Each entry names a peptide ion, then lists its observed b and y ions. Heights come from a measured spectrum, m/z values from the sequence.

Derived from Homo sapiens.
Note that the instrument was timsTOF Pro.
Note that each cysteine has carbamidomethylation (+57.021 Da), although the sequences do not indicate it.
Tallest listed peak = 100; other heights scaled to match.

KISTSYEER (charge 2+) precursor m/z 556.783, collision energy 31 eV
<peaks>
  517.298/100 [b5]
  984.463/98 [y8]
  871.379/94 [y7]
  304.162/82 [y2]
  683.299/69 [y5]
  784.347/55 [y6]
</peaks>

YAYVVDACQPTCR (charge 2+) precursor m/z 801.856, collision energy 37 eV
<peaks>
  533.250/100 [y4]
  398.171/91 [b3]
  497.239/90 [b4]
  892.376/85 [y7]
  782.372/61 [b7]
  1070.461/61 [b9]
  1106.472/46 [y9]
  1439.641/41 [y12]
  1205.540/39 [y10]
  711.335/38 [b6]
  436.197/36 [y3]
  821.339/36 [y6]
  596.308/34 [b5]
  1368.604/29 [y11]
  1007.403/26 [y8]
  661.309/25 [y5]
</peaks>

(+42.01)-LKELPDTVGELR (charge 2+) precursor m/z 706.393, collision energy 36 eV
<peaks>
  886.463/100 [y8]
  284.197/83 [b2]
  413.239/64 [b3]
  526.324/54 [b4]
  839.451/50 [b7]
  999.547/40 [y9]
  674.383/32 [y6]
  789.410/24 [y7]
</peaks>